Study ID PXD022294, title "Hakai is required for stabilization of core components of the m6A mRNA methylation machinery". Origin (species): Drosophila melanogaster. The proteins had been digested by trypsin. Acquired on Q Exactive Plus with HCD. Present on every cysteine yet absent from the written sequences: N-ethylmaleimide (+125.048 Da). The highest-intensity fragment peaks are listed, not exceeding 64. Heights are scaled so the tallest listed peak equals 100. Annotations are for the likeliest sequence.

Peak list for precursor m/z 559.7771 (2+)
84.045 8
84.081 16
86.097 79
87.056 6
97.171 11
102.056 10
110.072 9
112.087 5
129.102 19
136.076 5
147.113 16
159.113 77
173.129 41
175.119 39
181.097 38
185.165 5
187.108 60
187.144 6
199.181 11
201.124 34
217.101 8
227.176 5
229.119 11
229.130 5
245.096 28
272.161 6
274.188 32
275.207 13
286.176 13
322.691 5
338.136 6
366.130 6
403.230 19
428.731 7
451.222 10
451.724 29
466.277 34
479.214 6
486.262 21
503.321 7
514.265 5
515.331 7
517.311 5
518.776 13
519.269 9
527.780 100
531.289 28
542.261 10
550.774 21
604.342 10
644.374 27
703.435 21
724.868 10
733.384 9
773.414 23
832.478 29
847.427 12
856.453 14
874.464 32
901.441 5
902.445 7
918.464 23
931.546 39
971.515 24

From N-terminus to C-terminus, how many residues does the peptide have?
Peptide length = 9 residues.

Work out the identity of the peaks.
ion	m/z
parent-CH4SO^2	527.780
immonium L/I	86.097
y1	175.119
b2-CH4SO	181.097
y7	874.464
y2	274.188
y4	531.289
b2	245.096
y5	644.374
y8	971.515
y6	773.414
parent-H2O^2	550.774
y8^2	486.262
y3	403.230
y7-H2O	856.453
immonium E	102.056
a2	217.101
immonium E-H2O	84.045
y7-H2O^2	428.731
y4-NH3	514.265
immonium R-NH3	112.087
y5^2	322.691

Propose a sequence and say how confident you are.
M(ox)PTELQEVR, 0.99
Likely also present: SVVETVVEKK (2+, m/z 559.33): y1 147.113, b2 187.108, y2 275.207, b3 286.176, y4 503.321, y6 703.435, y7 832.478, y8 931.546